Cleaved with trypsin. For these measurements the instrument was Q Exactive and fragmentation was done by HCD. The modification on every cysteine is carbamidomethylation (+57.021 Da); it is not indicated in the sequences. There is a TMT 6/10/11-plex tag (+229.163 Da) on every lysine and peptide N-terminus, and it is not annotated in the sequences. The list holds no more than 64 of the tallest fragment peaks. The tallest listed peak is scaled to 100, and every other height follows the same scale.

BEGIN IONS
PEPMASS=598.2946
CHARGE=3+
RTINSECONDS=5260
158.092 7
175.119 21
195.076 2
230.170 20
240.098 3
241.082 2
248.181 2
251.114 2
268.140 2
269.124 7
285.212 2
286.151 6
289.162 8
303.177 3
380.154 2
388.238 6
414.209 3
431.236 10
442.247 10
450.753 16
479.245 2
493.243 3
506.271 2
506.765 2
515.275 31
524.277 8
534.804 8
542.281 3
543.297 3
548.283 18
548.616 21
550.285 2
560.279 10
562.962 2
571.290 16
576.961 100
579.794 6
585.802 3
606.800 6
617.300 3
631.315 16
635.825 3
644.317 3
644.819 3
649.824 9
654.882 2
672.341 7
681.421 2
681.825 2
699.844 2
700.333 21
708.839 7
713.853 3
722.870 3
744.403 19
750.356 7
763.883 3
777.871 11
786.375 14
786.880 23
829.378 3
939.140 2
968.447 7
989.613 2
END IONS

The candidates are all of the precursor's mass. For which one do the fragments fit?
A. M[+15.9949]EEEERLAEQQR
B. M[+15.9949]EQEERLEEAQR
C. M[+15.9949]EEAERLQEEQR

A, i.e. M[+15.9949]EEEERLAEQQR. Matching the b and y ions to the spectrum gives 13 for A, 4 for B and 5 for C.

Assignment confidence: secure
Explained peaks:
mz,ion
158.092,y1-NH3
175.119,y1
230.170,tag ion
286.151,y2-NH3
303.177,y2
414.209,y3-NH3
431.236,y3
442.247,b2-CH4SO
450.753,y7++
506.271,y8-H2O++
506.765,y8-NH3++
515.275,y8++
560.279,y4
571.290,b3-CH4SO
576.961,p-CH4SO+++
579.794,y9++
617.300,b8++
631.315,y5
644.317,y10++
644.819,y10++ isotope
681.825,b9++
700.333,b4-CH4SO
708.839,y11++
744.403,y6
829.378,b5-CH4SO